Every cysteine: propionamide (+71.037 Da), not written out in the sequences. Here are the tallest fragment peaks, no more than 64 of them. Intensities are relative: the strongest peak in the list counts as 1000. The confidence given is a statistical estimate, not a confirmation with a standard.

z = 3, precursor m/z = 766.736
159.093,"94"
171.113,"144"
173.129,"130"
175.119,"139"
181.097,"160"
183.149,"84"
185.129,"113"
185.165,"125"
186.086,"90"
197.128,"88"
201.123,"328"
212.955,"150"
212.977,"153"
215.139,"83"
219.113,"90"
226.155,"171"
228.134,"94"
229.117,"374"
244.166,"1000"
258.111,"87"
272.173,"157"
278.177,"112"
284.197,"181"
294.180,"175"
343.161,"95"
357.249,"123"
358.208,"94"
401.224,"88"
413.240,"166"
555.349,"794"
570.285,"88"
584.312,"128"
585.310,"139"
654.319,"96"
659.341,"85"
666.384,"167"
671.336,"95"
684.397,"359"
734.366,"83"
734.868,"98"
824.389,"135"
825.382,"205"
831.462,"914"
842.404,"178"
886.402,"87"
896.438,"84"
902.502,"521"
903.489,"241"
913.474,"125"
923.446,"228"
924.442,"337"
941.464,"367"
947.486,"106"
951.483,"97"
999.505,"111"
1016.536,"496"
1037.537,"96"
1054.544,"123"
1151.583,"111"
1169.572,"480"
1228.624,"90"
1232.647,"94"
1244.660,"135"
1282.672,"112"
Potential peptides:
* LGLESGNGGGVIDLNAFEPTLPK (very high, 99%)
Modifications: none
Elemental formula: C102H164N26O34
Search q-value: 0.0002
Residues whose order the peaks leave open: L1-G2, S5-N7, P19-T20, P22-K23
Marked peaks:
mz,ion
171.113,b2
186.086,internal-NA
197.128,internal-TL-H2O
201.123,internal-ID-CO
215.139,internal-TL
219.113,internal-AF
226.155,y2-H2O
228.134,internal-LN
229.117,internal-ID
244.166,y2
278.177,y5++
284.197,b3
343.161,internal-DLN
357.249,y3
413.240,b4
555.349,y5
654.319,b7-NH3
666.384,y6-H2O
671.336,b7
684.397,y6
824.389,b10-H2O
825.382,b10-NH3
831.462,y7
842.404,b10
902.502,y8
913.474,a11
923.446,b11-H2O
924.442,b11-NH3
941.464,b11
999.505,y9-NH3
1016.536,y9
1037.537,b12-NH3
1054.544,b12
1151.583,b13-H2O
1169.572,b13
1244.660,y11
1282.672,b14

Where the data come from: Sample from Bos taurus. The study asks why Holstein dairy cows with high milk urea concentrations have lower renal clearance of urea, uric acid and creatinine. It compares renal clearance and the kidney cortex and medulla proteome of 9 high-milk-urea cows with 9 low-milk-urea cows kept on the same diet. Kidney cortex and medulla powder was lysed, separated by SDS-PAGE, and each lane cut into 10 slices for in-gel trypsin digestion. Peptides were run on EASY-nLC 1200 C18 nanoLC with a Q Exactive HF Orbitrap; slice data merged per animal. Sample details: strain: German Holstein; material: kidney cortex and medulla; medium: total mixed ration, 15% crude protein. Digest: trypsin. Recorded on Q Exactive HF.